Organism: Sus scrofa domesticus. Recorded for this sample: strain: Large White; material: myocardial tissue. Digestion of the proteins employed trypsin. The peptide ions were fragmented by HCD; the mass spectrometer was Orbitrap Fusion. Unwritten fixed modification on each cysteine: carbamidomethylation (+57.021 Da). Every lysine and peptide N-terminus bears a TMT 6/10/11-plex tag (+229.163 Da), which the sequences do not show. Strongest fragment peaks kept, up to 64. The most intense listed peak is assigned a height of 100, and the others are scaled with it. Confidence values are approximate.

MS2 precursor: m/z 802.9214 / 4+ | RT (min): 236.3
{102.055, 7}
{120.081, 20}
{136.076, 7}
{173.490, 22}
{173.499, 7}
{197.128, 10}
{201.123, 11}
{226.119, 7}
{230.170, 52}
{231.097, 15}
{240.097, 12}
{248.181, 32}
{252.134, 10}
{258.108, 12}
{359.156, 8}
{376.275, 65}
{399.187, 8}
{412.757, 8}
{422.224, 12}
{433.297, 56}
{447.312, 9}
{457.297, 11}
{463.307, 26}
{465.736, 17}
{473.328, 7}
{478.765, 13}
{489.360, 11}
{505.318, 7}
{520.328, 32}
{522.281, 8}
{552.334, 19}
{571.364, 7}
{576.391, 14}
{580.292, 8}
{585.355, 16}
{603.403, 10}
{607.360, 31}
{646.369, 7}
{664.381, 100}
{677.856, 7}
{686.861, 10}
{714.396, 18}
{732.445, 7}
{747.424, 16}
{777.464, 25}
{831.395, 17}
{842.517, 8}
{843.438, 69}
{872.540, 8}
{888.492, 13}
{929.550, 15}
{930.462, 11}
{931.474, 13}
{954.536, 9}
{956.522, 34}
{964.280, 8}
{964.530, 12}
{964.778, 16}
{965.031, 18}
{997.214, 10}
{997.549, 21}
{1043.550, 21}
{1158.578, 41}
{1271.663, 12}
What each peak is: 102.055 (E immonium), 120.081 (F immonium), 230.170 (cleaved tag), 376.275 (y1), 463.307 (y2), 576.391 (y3), 831.395 (b6), 872.540 (y6), 930.462 (b7), 1043.550 (b8)
Peptide matches:
- QGAACNVLFLNSVDMESLTGPQAISK | fairly high
PTMs: only the fixed ones | Chemical formula: C133[13C]8H232N34[15N]2O44S2 | Monoisotopic mass: 3207.6674 Da | Error: -3.4 ppm | Bonds covered: 7 of 25 | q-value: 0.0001
Probably co-isolated: NLQEEISDLTEQLGSSGK, charge 3, m/z 802.76; its peaks: 433.297 (y2), 457.297 (b2), 520.328 (y3), 585.355 (b3), 607.360 (y4), 664.381 (y5), 714.396 (b4), 777.464 (y6), 843.438 (b5), 956.522 (b6), 1158.578 (b8), 1271.663 (b9)